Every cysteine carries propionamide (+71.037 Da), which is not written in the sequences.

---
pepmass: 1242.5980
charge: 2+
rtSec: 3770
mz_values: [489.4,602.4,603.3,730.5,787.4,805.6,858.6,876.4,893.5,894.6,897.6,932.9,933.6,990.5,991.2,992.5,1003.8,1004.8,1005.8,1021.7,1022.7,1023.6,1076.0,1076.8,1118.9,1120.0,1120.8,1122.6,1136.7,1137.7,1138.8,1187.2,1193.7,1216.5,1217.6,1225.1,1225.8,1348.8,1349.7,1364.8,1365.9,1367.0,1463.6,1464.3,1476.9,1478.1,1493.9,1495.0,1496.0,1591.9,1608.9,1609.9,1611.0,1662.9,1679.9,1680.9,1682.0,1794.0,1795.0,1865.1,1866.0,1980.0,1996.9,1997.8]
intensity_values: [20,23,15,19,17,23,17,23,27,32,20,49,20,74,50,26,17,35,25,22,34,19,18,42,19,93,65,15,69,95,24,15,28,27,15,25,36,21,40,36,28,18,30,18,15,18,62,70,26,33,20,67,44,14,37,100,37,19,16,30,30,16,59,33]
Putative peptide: VFSGDDALADEIDDQYKIDINK (0.99)
Modified residues: none; Theoretical neutral mass: 2483.1704 Da; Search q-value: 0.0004
Labelled peaks: 489.4 -> y4; 602.4 -> y5; 730.5 -> y6; 787.4 -> b8-H2O; 805.6 -> b8; 858.6 -> b9-H2O; 876.4 -> b9; 893.5 -> y7; 932.9 -> y16++; 990.5 -> y17++; 1003.8 -> y8-H2O; 1021.7 -> y8; 1076.0 -> y19++; 1120.0 -> y20++; 1120.8 -> b11; 1136.7 -> y9; 1348.8 -> b13; 1364.8 -> y11; 1365.9 -> y11 isotope; 1463.6 -> b14; 1476.9 -> y12-NH3; 1493.9 -> y12; 1495.0 -> y12 isotope; 1591.9 -> b15; 1608.9 -> y13; 1662.9 -> y14-NH3; 1679.9 -> y14; 1865.1 -> b17-H2O; 1866.0 -> b17-H2O isotope

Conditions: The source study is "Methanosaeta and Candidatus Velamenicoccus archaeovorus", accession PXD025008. Experimental condition: run type: fraction series; organism: Methanosaeta and Candidatus Velamenicoccus archaeovorus (enrichment culture); material: cells; medium: methanogenic medium with limonene as carbon source; extract: 10 000 S pellet (10kS cells); fraction: gel slice 04. Proteolytic enzyme: trypsin. For these measurements the instrument was LTQ Orbitrap Velos and fragmentation was done by CID. Expect fragment mass errors of up to 0.5 m/z.